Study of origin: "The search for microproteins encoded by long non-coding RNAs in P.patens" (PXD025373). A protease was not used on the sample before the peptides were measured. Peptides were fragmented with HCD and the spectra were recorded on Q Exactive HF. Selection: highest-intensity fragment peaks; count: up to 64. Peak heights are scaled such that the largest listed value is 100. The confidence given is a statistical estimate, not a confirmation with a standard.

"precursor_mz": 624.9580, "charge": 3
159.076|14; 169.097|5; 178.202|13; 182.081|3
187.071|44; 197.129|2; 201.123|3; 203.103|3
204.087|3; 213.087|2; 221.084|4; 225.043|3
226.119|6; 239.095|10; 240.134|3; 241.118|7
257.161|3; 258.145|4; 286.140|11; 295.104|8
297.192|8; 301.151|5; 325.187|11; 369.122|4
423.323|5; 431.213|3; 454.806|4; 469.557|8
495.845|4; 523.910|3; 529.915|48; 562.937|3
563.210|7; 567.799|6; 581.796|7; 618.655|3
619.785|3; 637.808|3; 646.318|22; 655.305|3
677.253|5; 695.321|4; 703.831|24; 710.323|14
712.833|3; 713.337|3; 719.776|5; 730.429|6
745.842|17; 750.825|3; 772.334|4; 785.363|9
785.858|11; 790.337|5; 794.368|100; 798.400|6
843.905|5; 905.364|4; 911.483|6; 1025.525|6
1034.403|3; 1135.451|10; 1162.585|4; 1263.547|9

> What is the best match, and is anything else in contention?
DAVPAGVKTEDINHEDY (secure, 99%)

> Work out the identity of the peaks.
159.076 a(2), 169.097 internal PA, 182.081 y(1), 187.071 b(2), 197.129 internal VP, 226.119 internal PAG, 258.145 a(3), 286.140 b(3), 325.187 internal VPAG, 529.915 y(14)^3+, 562.937 y(15)^3+, 563.210 y(4), 677.253 y(5), 710.323 y(12)^2+, 745.842 y(13)^2+, 785.363 y(14)-H2O^2+, 785.858 y(14)-NH3^2+, 790.337 y(6), 794.368 y(14)^2+, 843.905 y(15)^2+, 905.364 y(7), 1034.403 y(8), 1135.451 y(9), 1263.547 y(10)